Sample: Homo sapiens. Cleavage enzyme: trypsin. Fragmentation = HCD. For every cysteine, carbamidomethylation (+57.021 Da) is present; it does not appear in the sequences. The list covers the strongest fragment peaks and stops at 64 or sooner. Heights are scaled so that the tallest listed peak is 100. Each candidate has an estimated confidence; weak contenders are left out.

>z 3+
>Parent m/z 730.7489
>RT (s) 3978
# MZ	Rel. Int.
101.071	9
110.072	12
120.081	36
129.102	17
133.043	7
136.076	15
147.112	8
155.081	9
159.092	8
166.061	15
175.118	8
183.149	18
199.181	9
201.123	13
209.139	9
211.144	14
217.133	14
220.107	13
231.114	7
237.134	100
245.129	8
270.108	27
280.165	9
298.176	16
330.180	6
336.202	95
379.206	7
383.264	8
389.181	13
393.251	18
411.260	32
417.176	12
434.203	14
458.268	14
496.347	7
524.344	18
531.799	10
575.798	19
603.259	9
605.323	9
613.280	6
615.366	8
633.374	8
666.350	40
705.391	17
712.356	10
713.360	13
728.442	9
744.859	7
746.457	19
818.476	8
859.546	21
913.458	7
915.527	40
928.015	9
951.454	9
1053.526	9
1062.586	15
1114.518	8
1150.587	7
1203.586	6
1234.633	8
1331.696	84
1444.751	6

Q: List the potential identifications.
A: VHVPISIIPGDFPLSSEVRK
ID confidence: 0.99

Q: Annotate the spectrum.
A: H immonium (110.072), F immonium (120.081), y1-H2O (129.102), y1 (147.112), int. PG (155.081), int. PI-CO (183.149), int. IS (201.123), a2 (209.139), int. PI (211.144), b4^2 (217.133), b2 (237.134), int. FP (245.129), int. PGD (270.108), int. PIS-H2O (280.165), int. PIS (298.176), b3 (336.202), int. PISI (411.260), int. PGDF (417.176), y8^2 (458.268), int. PISII (524.344), y9^2 (531.799), b6-H2O (615.366), b6 (633.374), y12^2 (666.350), y6 (705.391), b7-H2O (728.442), b7 (746.457), y7 (818.476), b8 (859.546), y8 (915.527), y17^2 (928.015), y9 (1062.586), y11 (1234.633), y12 (1331.696), y13 (1444.751)